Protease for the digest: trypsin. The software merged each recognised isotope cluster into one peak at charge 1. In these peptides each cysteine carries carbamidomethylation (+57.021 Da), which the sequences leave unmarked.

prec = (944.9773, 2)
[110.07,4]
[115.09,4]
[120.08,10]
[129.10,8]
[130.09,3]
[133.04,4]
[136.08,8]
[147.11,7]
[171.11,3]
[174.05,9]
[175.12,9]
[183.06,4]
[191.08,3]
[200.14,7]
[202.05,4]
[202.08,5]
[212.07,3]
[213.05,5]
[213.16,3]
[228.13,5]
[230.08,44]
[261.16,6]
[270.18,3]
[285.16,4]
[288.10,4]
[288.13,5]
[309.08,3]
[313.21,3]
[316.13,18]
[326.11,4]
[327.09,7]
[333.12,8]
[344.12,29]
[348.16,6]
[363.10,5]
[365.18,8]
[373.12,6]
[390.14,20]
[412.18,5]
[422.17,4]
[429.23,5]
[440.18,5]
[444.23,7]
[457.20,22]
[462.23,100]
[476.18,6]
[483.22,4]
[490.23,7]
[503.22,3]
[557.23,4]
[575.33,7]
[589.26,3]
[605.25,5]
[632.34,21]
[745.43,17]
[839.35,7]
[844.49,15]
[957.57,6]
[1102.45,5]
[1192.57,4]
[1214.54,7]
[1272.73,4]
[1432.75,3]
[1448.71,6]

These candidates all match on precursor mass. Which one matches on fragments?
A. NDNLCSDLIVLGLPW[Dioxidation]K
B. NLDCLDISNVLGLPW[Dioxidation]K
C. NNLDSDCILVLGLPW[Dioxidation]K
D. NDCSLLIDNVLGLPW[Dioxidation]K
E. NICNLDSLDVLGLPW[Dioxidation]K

A = NDNLCSDLIVLGLPW[Dioxidation]K.

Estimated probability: 90%
Interpreted peaks: 147.11: y1 +K, 365.18: y2 +W[Dioxidation], 462.23: y3 +P, 575.33: y4 +L, 632.34: y5 +G, 745.43: y6 +L, 844.49: y7 +V, 957.57: y8 +I, 1272.73: y11 +SDL, 1432.75: y12 +C, 230.08: b2 +ND, 344.12: b3 +N, 457.20: b4 +L, 129.10: y1-H2O, 130.09: y1-NH3, 348.16: y2-NH3, 444.23: y3-H2O, 212.07: b2-H2O, 213.05: b2-NH3, 326.11: b3-H2O, 327.09: b3-NH3, 440.18: b4-NH3, 202.08: a2, 316.13: a3, 171.11: LG internal, 200.14: NL-CO internal, 213.16: IV internal, 228.13: NL internal, 270.18: VLG internal, 363.10: CSD internal, 429.23: SDLI internal, 476.18: LCSD internal, 133.04: C(cam) immonium